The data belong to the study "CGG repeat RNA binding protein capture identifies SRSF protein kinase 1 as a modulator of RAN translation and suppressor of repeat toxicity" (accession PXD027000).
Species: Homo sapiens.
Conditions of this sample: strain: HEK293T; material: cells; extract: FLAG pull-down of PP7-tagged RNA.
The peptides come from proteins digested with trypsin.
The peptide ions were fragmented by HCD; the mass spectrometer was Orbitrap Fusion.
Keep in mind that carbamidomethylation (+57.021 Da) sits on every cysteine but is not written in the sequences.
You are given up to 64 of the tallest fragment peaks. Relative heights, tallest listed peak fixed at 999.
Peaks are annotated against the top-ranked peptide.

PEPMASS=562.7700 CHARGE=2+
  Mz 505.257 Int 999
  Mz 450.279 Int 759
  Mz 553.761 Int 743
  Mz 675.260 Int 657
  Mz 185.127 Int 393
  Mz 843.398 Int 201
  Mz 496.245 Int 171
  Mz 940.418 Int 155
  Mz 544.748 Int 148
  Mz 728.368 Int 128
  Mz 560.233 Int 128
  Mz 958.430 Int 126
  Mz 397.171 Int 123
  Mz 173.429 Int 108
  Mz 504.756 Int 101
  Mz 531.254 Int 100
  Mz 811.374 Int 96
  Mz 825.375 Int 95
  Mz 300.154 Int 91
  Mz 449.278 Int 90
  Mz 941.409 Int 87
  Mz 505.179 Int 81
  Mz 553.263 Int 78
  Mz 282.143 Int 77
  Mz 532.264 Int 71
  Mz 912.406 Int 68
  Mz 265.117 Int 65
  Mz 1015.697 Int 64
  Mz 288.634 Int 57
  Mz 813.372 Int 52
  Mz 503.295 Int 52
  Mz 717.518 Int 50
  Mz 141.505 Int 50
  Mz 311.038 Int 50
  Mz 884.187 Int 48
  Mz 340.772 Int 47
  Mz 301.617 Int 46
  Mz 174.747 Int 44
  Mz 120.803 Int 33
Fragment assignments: 185.13 y1, 450.28 y3, 728.37 y5, 843.40 y6, 505.26 y7++, 282.14 b2, 397.17 b3, 560.23 b4, 675.26 b5, 811.37 b6, 940.42 b7, 825.38 y6-H2O, 496.25 y7-H2O++, 265.12 b2-NH3, 553.76 p-H2O++
Plausible peptides:
1. DR[Label:13C(6)15N(4)]DYDK[Label:13C(6)15N(2)]ER[Label:13C(6)15N(4)] | 99%
Modified residues: a heavy SILAC label on R2, a heavy SILAC label on K6 and a heavy SILAC label on R8 | Explained intensity: 73% | Backbone bonds with an ion: 7 of 7 | Source protein: Pre-mRNA-splicing factor 38B (PRPF38B, Q5VTL8) | Residues: 367-374 | Protein's organism: Homo sapiens | Measured neutral mass: 1123.525 Da